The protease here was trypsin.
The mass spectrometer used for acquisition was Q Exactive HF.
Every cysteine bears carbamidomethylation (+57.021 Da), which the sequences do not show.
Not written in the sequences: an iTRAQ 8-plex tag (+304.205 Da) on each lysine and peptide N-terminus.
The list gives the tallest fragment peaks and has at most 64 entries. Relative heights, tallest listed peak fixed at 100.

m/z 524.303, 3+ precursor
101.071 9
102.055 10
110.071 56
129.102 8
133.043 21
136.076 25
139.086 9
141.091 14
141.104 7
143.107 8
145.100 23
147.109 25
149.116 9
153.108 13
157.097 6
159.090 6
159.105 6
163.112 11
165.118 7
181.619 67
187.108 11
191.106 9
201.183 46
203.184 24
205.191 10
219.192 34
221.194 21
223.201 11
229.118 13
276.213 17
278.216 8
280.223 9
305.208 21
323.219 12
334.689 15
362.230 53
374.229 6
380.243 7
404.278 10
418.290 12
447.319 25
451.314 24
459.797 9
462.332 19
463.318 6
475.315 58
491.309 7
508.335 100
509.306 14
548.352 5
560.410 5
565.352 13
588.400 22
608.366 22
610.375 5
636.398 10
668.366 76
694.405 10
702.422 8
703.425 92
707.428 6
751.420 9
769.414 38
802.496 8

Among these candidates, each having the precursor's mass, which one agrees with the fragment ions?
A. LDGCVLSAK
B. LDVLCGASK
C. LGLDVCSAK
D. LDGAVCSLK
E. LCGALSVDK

LGLDVCSAK, option C. A count of matched b and y ions gives 2 for A, 2 for B, 7 for C, 2 for D and 2 for E.

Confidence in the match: 0.95
Matched peaks: 133.043 -> immonium C(cam), 418.290 -> b1, 447.319 -> a2, 451.314 -> y1, 475.315 -> b2, 560.410 -> a3, 588.400 -> b3, 703.425 -> b4, 769.414 -> y4, 802.496 -> b5